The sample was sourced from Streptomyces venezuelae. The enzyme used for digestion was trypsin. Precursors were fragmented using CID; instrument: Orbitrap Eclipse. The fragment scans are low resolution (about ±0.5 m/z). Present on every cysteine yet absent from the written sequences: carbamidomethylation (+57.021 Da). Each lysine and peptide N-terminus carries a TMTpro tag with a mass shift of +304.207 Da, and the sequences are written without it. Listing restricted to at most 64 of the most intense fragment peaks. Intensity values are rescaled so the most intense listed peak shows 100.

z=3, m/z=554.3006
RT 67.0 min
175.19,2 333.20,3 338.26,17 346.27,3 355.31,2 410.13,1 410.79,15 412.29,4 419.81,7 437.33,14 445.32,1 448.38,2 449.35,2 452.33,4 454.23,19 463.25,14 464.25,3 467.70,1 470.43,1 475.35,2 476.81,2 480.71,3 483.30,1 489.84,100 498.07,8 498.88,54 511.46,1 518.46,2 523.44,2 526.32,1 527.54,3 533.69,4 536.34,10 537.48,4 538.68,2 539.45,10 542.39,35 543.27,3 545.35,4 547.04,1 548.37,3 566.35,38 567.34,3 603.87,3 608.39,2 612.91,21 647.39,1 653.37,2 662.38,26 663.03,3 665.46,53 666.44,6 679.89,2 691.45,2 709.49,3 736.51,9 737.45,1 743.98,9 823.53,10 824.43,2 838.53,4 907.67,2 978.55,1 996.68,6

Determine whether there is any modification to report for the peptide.
No.

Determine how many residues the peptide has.
Residues: 12.

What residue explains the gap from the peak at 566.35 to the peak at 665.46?
Gap of 99.11 observed, consistent with residue mass 99.07 for valine (V).

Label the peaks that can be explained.
338.26: y2, 437.33: y3, 566.35: y4, 665.46: y5, 736.51: y6, 823.53: y7, 412.29: y7++, 527.54: y9++, 452.33: b1, 608.39: b3, 709.49: b4, 838.53: b5, 463.25: b6++, 996.68: b7, 498.88: b7++, 612.91: b9++, 662.38: b10++, 743.98: b11++, 691.45: b4-H2O, 454.23: b6-H2O++, 489.84: b7-H2O++, 539.45: b8-H2O++, 603.87: b9-H2O++, 567.34: y4 isotope, 666.44: y5 isotope, 737.45: y6 isotope, 824.43: y7 isotope

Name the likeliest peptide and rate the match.
FVGTESAVEVYR
Chance of being right: 0.99

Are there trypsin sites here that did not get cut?
No.